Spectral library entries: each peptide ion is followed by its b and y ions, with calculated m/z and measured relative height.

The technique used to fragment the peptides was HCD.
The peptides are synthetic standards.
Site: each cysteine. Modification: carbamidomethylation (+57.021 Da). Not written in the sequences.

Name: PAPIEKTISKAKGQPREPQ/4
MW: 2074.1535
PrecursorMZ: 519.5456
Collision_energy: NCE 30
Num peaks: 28
147.076 61 y1
169.097 100 b2
244.129 22 y2
313.666 11 y5++
446.921 11 y12+++
469.271 11 b9++
470.254 11 y8++
480.604 22 y13+++
505.773 17 y9++
508.277 17 b5
516.303 6 b15+++
523.302 22 y14+++
566.316 6 y15+++
569.820 17 y10++
611.351 17 b17+++
613.336 89 y11++
626.326 72 y5
636.372 89 b6
643.702 11 b18+++
660.041 17 y18+++
669.878 44 y12++
720.402 61 y13++
754.384 11 y6
784.449 39 y14++
811.406 39 y7
848.971 28 y15++
939.501 6 y8
1010.538 6 y9

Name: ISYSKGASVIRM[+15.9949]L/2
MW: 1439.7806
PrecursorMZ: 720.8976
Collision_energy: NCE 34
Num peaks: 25
201.123 31 b2
279.137 5 y2
364.187 8 b3
435.238 12 y3
451.219 12 b4
495.792 25 y9++
539.308 19 y10++
548.323 11 y4
579.314 5 b5
581.833 6 b11++
620.840 19 y11++
636.335 8 b6
647.391 8 y5
655.350 9 b12++
664.356 38 y12++
707.372 6 b7
734.423 22 y6
805.460 17 y7
862.482 100 y8
893.473 3 b9
990.576 20 y9
1006.557 2 b10
1077.609 20 y10
1240.672 5 y11
1327.704 3 y12

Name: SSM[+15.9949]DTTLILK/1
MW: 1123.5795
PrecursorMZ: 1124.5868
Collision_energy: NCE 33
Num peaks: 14
147.113 18 y1
260.197 50 y2
322.107 13 b3
373.281 67 y3
437.134 55 b4
486.365 75 y4
538.181 40 b5
587.413 43 y5
639.229 50 b6
688.460 65 y6
752.313 100 b7
803.487 18 y7
865.397 48 b8
978.481 10 b9

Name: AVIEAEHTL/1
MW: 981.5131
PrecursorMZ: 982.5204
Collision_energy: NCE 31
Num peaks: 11
171.113 8 b2
284.197 24 b3
370.208 100 y3
413.239 32 b4
484.277 25 b5
499.251 33 y4
570.288 25 y5
613.319 26 b6
699.331 19 y6
750.378 65 b7
851.426 69 b8

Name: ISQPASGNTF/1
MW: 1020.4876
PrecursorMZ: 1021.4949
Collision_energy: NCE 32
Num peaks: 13
201.123 3 b2
267.134 6 y2
329.182 6 b3
381.177 3 y3
426.235 5 b4
497.272 5 b5
525.230 8 y5
584.304 3 b6
596.267 4 y6
641.325 3 b7
693.320 100 y7
755.368 3 b8
821.379 3 y8

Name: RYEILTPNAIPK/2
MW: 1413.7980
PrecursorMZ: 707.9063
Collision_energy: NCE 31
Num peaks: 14
147.113 8 y1
244.166 100 y2
357.250 3 y3
388.719 2 b6++
449.214 1 b3
494.267 4 b8++
529.785 16 b9++
562.298 1 b4
639.382 2 y6
675.382 6 b5
776.430 21 b6
987.526 5 b8
1058.563 22 b9
1171.647 44 b10

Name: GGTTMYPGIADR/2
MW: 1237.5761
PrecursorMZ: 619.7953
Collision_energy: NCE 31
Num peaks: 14
175.119 9 y1
216.098 4 b3
290.146 1 y2
314.674 5 y6++
317.146 3 b4
361.183 4 y3
396.206 4 y7++
448.186 4 b5
531.289 7 y5
562.774 3 y10++
628.341 100 y6
791.405 48 y7
922.445 21 y8
1023.493 6 y9

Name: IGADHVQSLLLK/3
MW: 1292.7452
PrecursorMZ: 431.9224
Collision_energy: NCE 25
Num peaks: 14
147.113 3 y1
171.113 2 b2
260.197 3 y2
469.295 4 y8++
494.236 1 b5
526.809 3 y9++
562.327 9 y10++
573.397 2 y5
590.838 100 y11++
701.456 4 y6
800.524 3 y7
808.395 2 b8
921.479 4 b9
1034.563 2 b10

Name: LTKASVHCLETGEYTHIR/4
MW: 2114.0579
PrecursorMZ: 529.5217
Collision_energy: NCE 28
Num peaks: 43
175.119 15 y1
213.135 16 y3++
215.139 34 b2
263.658 23 y4++
288.203 23 y2
345.190 36 y5++
369.219 22 b7++
380.534 2 b10+++
409.711 3 y6++
414.271 7 b4
425.262 58 y3
438.222 13 y7++
449.234 27 b8++
460.219 9 y11+++
476.238 33 b13+++
488.746 28 y8++
505.776 4 b9++
505.905 21 y12+++
526.310 74 y4
538.928 3 y13+++
553.267 17 y9++
564.275 9 b15+++
567.939 11 y14+++
570.298 13 b10++
591.618 64 y15+++
600.372 10 b6
609.809 18 y10++
609.961 3 b16+++
620.821 6 b11++
634.316 100 y16+++
649.332 17 b12++
667.999 71 y17+++
689.373 48 y5
689.825 36 y11++
713.853 56 b13++
758.354 17 y12++
795.385 8 b14++
818.416 11 y6
851.404 9 y14++
875.437 31 y7
886.923 31 y15++
976.485 29 y8
1105.527 13 y9

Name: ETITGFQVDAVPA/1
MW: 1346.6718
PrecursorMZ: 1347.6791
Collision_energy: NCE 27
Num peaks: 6
649.319 25 b6
777.378 44 b7
876.446 46 b8
991.473 46 b9
1062.510 100 b10
1161.579 46 b11

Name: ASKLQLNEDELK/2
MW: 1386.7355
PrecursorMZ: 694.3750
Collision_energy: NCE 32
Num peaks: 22
147.113 47 y1
159.076 7 b2
260.197 51 y2
287.171 30 b3
389.239 17 y3
400.255 56 b4
504.266 18 y4
528.314 19 b5
615.340 63 y10++
633.309 15 y5
641.398 13 b6
658.856 30 y11++
747.352 50 y6
755.441 3 b7
860.436 77 y7
884.484 4 b8
988.495 86 y8
999.511 22 b9
1101.579 100 y9
1128.553 16 b10
1229.674 8 y10
1241.637 8 b11